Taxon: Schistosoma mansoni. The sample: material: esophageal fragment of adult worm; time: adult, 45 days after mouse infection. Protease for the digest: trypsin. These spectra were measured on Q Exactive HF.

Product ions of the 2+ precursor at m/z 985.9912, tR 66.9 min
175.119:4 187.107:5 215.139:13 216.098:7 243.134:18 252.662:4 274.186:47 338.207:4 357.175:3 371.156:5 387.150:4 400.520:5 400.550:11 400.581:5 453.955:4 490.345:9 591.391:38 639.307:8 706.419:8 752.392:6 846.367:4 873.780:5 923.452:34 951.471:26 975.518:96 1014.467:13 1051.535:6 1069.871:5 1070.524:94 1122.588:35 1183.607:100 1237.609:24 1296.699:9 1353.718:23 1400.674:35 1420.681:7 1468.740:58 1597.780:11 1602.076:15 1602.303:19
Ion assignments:
| m/z | ion |
|---|---|
| 175.119 | y1 |
| 187.107 | b2 |
| 274.186 | y2 |
| 357.175 | b4-H2O |
| 639.307 | y5 |
| 752.392 | y6 |
| 923.452 | y8 |
| 1070.524 | y9 |
| 1183.607 | y10 |
| 1296.699 | y11 |
| 1353.718 | y12 |
Likeliest peptide: VSSTENGIIFGNISYDVR [almost certain, 99%]
Chemical formula: C86H135N23O30; From protein: Coatomer subunit beta (A0A3Q0KKR9); Location: 851-868; Protein's organism: Schistosoma mansoni